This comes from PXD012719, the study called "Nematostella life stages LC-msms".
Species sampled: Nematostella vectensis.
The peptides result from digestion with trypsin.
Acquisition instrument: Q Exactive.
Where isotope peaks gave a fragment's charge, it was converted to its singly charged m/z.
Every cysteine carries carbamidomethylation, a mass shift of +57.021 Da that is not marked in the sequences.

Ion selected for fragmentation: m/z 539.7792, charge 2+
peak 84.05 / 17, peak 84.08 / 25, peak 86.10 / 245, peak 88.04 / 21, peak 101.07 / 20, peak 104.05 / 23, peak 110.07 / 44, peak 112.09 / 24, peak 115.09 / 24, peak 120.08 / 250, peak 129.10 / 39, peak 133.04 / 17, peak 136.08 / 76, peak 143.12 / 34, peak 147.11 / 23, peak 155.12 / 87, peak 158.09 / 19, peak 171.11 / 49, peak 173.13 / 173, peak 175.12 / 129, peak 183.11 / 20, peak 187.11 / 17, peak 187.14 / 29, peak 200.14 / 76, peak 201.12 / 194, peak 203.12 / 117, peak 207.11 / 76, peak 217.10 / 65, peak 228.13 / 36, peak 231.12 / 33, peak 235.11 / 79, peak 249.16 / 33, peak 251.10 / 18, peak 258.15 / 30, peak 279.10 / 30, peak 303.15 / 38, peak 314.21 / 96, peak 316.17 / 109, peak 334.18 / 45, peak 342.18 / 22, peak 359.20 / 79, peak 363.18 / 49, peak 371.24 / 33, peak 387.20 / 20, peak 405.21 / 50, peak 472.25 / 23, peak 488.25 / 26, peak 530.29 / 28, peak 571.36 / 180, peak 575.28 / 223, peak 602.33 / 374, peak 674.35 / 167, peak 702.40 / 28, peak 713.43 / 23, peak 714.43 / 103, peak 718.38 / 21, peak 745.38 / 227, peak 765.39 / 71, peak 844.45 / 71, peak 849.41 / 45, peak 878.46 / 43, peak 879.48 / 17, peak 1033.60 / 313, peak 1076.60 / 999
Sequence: FSVAVSEPSR - 99%
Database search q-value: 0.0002
Neutral mass: 1077.544 Da
Identified fragments: immonium E-18 84.05 | immonium R-17 112.09 | immonium F 120.08 | y1-17 158.09 | y1 175.12 | a2 207.11 | b2-18 217.10 | b2 235.11 | int SVA 258.15 | b3-18 316.17 | b3 334.18 | y3-17 342.18 | y3 359.20 | b4-18 387.20 | b4 405.21 | y4 488.25 | y5 575.28 | y6 674.35 | y7 745.38 | y8 844.45